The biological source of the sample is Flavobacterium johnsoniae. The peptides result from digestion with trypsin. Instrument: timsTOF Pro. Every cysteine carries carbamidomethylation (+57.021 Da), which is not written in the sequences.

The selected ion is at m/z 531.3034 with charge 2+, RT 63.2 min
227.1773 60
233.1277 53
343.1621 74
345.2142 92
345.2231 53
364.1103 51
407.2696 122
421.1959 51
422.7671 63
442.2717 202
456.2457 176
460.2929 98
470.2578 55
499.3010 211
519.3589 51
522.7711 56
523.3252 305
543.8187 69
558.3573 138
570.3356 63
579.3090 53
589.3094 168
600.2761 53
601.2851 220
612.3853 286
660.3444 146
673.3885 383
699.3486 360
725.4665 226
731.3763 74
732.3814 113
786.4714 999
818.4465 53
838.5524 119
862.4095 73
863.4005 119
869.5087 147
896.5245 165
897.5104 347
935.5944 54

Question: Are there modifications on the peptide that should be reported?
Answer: No.

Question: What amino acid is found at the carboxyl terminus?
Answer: K = lysine.

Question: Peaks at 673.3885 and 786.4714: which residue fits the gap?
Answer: The observed gap, 113.0829, agrees with the residue mass of leucine or isoleucine (L/I), 113.0841.

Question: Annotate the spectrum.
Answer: 558.3573 y5; 673.3885 y6 +D; 786.4714 y7 +L; 731.3763 b6; 442.2717 y4-NH3; 896.5245 y8-H2O; 897.5104 y8-NH3; 343.1621 int(DVQ); 456.2457 int(QLDV)

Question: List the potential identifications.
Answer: FQLDVQIAK (prob. 99%)